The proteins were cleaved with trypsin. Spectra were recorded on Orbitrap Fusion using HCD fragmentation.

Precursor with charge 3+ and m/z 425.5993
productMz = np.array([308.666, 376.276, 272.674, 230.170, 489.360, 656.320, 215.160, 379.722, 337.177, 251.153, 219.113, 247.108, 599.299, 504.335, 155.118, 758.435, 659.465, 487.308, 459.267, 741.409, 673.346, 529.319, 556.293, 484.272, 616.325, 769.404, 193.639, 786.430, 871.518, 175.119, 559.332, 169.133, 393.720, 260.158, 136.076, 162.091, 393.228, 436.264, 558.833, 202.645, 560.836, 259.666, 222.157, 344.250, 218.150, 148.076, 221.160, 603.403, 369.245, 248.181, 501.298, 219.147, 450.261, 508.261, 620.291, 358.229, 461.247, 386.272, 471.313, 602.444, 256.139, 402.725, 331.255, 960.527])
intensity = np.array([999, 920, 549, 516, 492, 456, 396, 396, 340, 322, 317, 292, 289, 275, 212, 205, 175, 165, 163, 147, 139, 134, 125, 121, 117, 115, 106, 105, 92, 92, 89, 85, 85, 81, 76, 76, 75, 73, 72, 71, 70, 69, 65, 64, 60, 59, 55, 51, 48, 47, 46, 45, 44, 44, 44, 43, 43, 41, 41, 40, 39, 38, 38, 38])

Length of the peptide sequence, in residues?
The peptide has 7 residues.

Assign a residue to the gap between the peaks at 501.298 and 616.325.
Observed difference: 115.027. Matching residue: aspartate (D). Residue mass: 115.027.

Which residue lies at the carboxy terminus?
Lysine (K).

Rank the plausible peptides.
  [TMT6plex]-RDDGIIK[TMT6plex] (almost certain, 99%)

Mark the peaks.
b1^2 = 193.639, whole tag = 230.170, b2^2 = 251.153, b3^2 = 308.666, b4^2 = 337.177, y1 = 376.276, b1 = 386.272, b5^2 = 393.720, b6^2 = 450.261, b2-NH3 = 484.272, y2 = 489.360, b2 = 501.298, b3-NH3 = 599.299, y3 = 602.444, b3 = 616.325, b4-NH3 = 656.320, y4 = 659.465, b4 = 673.346, a5 = 758.435, b5-NH3 = 769.404, b5 = 786.430

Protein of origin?
Lipid droplet-associated hydrolase (Ldah, Q5HZX7), residues 251 to 257 (not unique: other genes encoding it, 1).

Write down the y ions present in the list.
y1, y2, y3 and y4.

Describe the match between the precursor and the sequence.
From the calculated m/z, 425.5993, an error of +0.1 ppm follows.